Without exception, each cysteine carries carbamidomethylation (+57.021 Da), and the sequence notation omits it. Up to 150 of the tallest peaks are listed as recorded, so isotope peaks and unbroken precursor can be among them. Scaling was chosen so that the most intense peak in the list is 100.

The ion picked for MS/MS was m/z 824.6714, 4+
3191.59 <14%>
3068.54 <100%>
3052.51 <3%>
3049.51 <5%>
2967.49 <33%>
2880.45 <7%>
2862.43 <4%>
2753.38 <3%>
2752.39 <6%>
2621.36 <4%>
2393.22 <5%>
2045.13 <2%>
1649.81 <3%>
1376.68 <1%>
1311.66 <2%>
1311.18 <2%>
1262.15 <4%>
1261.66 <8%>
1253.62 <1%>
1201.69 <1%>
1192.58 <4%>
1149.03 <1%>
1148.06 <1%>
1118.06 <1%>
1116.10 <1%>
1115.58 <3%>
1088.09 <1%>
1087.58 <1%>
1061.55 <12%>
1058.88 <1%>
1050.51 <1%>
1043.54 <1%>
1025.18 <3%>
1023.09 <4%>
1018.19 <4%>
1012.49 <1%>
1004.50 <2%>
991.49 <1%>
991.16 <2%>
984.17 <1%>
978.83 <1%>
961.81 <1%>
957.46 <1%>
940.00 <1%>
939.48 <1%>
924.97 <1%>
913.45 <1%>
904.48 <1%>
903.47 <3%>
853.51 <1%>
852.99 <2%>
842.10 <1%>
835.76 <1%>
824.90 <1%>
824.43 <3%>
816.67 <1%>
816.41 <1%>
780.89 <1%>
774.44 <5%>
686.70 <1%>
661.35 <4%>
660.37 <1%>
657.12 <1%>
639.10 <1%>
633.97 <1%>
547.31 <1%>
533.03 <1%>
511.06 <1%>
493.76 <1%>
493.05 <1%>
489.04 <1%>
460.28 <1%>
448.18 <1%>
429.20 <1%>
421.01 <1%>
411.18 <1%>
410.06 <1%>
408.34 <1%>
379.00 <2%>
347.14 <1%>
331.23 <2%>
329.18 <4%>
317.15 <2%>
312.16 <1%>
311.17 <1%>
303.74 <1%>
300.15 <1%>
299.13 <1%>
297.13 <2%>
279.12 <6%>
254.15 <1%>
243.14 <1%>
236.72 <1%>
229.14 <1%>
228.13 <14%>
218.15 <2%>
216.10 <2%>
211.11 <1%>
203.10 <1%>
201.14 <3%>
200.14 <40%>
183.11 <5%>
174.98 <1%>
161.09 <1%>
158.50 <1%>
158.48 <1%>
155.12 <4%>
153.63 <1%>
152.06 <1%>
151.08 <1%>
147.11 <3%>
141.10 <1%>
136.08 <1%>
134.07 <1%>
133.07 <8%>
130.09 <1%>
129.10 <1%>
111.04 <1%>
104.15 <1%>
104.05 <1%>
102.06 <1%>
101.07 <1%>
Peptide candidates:
1) NLTSQMVEYGQVKRGELGIMGTELNSELAK (confidence 0.99)
PTMs: none
Calculated mass: 3294.6588 Da
Error: -0.7 ppm
Explained intensity: 72%
Protein's organism: Escherichia coli
Measured neutral mass: 3294.656 Da
Residues the ladder does not order: N1-L2, E8-Y9, G10-Q11, V12-I19, G21-T22
Peak assignments: 147.11 y1, 218.15 y2, 331.23 y3, 460.28 y4, 547.31 y5, 661.35 y6, 774.44 y7, 903.47 y8, 1061.55 y10, 1192.58 y11, 2045.13 y19, 1115.58 y21++, 1261.66 y23++, 2621.36 y24, 1311.18 y24++, 2752.39 y25, 1376.68 y25++, 2880.45 y26, 2967.49 y27, 3068.54 y28, 228.13 b2, 329.18 b3, 1118.06 b20++, 2393.22 b22, 1050.51 b29+++, 129.10 y1-H2O, 130.09 y1-NH3, 493.76 y9-H2O++, 1043.54 y10-H2O, 2862.43 y26-H2O, 211.11 b2-NH3, 311.17 b3-H2O, 312.16 b3-NH3, 200.14 a2, 216.10 int(SQ), 243.14 int(EL), 299.13 int(TSQ-H2O), 300.15 int(GEL), 317.15 int(TSQ), 347.14 int(SQM), 448.18 int(TSQM), 101.07 imm. Q, 102.06 imm. E, 104.05 imm. M, 136.08 imm. Y, 201.14 a2 isotope, 229.14 b2 isotope, 2753.38 y25 isotope

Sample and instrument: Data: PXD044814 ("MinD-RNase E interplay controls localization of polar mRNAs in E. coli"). Taxonomy: Escherichia coli. Experimental condition: strain: chi1488 (minicell-producing); material: minicells (cell poles); extract: anti-GFP pull-down of MS2-GFP-bound RNA, on-bead tryptic digest. Digested with trypsin. Spectra from Q Exactive Plus. Peaks come from MaxQuant's processed lists, in which most multiply charged fragments are given as 1+.